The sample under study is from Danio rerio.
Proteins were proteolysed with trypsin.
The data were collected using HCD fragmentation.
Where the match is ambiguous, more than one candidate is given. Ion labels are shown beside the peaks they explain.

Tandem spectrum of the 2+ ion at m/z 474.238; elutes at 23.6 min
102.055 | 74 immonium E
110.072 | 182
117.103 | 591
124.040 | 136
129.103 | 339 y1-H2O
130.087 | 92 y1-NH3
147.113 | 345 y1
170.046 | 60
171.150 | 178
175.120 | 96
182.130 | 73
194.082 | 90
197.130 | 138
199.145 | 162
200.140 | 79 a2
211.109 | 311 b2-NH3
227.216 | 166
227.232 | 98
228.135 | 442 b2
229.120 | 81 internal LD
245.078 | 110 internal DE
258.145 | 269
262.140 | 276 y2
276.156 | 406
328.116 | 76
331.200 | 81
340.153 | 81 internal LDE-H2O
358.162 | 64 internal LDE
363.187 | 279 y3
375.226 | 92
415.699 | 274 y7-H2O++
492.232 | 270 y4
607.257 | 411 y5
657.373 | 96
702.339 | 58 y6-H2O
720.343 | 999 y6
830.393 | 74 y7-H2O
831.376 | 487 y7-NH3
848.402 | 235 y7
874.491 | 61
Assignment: VQLDETDK, probability 99%
Calculated monoisotopic mass: 946.4607 Da
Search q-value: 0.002
Protein match: Plectin (pleca, A0A8M9P1W1)
Protein's organism: Danio rerio
Neutral mass: 946.461 Da
Order not shown by the fragments: none